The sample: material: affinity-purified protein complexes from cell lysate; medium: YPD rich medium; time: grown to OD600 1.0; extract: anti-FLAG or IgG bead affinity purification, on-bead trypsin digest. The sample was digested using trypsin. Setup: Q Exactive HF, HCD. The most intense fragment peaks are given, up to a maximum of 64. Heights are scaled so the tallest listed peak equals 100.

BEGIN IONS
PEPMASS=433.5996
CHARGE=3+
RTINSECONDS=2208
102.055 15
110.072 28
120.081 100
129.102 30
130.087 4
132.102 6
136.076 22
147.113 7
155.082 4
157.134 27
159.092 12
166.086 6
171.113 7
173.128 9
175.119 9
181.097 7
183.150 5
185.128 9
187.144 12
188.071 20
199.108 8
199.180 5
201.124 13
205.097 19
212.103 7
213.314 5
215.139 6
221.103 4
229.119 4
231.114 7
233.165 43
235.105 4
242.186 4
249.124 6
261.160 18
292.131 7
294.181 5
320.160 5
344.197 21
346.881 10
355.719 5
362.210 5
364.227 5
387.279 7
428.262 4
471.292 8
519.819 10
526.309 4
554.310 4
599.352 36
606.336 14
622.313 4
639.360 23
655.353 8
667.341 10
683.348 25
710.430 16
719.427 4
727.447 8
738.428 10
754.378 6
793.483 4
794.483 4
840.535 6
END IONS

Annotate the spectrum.
175.119,y1 +R
599.352,y5
727.447,y6 +K
364.227,y6^2
840.535,y7 +L
471.292,y8^2 +T
519.819,y9^2 +P
346.881,y9^3
261.160,b2 +LF
233.165,a2
120.081,immonium F

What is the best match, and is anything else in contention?
LFPTLKPDVLR
Confidence: 99%
Lower-ranked matches: none